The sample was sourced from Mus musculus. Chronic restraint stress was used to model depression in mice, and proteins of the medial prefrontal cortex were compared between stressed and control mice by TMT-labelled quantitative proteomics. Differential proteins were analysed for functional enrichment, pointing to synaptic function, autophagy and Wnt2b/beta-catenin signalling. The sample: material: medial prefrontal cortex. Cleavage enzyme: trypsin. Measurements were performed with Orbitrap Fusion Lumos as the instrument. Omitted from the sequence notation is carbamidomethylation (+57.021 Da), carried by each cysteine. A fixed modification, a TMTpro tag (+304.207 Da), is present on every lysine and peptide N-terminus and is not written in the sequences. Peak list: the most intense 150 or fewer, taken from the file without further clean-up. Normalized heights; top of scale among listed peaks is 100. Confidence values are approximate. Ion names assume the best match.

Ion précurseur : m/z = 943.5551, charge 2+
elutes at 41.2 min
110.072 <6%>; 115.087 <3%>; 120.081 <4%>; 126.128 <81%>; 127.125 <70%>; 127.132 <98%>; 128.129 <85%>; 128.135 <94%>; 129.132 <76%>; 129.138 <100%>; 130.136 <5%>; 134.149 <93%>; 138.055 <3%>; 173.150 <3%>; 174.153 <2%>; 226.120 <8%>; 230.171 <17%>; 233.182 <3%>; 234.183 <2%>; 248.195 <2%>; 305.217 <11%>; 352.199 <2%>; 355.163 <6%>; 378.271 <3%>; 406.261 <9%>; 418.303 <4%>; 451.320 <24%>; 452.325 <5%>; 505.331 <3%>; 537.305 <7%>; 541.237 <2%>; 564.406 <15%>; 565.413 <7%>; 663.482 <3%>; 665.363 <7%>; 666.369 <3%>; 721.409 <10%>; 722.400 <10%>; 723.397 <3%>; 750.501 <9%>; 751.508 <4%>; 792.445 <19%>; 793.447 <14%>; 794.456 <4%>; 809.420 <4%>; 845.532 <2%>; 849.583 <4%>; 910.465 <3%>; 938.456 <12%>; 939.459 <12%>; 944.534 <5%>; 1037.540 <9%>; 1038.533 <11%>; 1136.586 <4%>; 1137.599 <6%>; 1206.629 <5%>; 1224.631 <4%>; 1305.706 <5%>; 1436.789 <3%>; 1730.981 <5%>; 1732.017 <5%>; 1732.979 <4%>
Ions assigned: 451.32 -> y1 +K; 564.41 -> y2 +L; 663.48 -> y3 +V; 750.50 -> y4 +S; 849.58 -> y5 +V; 406.26 -> b1 +T; 537.31 -> b2 +M; 665.36 -> b3 +Q; 809.42 -> b5 +GS; 938.46 -> b6 +E; 1037.54 -> b7 +V; 1136.59 -> b8 +V; 378.27 -> a1; 910.47 -> a6; 305.22 -> whole tag; 126.13 -> tag reporter; 127.13 -> tag reporter; 127.13 -> tag reporter; 128.13 -> tag reporter; 128.14 -> tag reporter; 129.13 -> tag reporter; 129.14 -> tag reporter; 130.14 -> tag reporter; 134.15 -> tag reporter; 452.33 -> y1 13C; 565.41 -> y2 13C; 666.37 -> b3 13C; 751.51 -> y4 13C; 939.46 -> b6 13C
Call: TMQGSEVVSVLK [near certain]
Modified residues: only the fixed ones
Chemical formula: C70[13C]14H146N16[15N]4O25S
Calculated monoisotopic mass: 1885.0840 Da
Mass error: +6.2 ppm
Intensity explained: 82%
Bond coverage: 10 of 11
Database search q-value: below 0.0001
Source protein: Programmed cell death 6-interacting protein (Pdcd6ip, Q9WU78)
Protein positions: 542-553
Species: Mus musculus
Observed mass: 1885.096 Da
Residues whose order the peaks leave open: G4-S5